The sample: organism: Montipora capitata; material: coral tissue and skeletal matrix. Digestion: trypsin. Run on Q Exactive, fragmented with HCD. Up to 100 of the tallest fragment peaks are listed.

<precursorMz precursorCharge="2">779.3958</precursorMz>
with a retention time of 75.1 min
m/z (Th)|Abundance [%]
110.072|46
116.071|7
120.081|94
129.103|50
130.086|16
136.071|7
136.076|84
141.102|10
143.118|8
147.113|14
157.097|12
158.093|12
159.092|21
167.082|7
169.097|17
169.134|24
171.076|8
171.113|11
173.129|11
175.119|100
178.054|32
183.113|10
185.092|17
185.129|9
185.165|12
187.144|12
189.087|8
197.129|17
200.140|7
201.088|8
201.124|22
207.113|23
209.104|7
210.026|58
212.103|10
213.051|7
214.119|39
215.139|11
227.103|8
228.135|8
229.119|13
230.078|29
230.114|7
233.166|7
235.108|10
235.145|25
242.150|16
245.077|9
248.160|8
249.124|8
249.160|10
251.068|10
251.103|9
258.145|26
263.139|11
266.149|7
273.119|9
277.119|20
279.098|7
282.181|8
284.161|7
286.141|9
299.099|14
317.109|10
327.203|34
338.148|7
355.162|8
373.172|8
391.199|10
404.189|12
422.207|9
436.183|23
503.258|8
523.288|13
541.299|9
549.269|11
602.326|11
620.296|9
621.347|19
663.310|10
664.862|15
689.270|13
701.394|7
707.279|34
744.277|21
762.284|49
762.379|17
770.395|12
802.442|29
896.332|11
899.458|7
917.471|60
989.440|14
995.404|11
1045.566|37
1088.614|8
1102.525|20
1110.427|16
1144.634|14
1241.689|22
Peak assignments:
| m/z | ion |
|---|---|
| 175.119 | y1 +R |
| 404.189 | y3 +ND |
| 503.258 | y4 +V |
| 602.326 | y5 +V |
| 701.394 | y6 +V |
| 802.442 | y7 +T |
| 917.471 | y8 +D |
| 1045.566 | y9 +K |
| 523.288 | y9++ |
| 1144.634 | y10 +V |
| 1241.689 | y11 +P |
| 621.347 | y11++ |
| 664.862 | y12++ +S |
| 230.078 | b2 +ND |
| 317.109 | b3 +S |
| 158.093 | y1-NH3 |
| 273.119 | y2-NH3 |
| 899.458 | y8-H2O |
| 213.051 | b2-NH3 |
| 299.099 | b3-H2O |
| 770.395 | precursor-H2O++ |
| 266.149 | int SPV-H2O |
| 284.161 | int SPV |
| 541.299 | int PVKDT |
Likeliest peptide: NDSPVKDTVVVNDR, probability 0.99
Mods: none
Precursor error: -1.5 ppm
Share of listed intensity explained: 26%
Measured neutral mass: 1556.777 Da
Residues the ladder does not order: N1-D2, N12-D13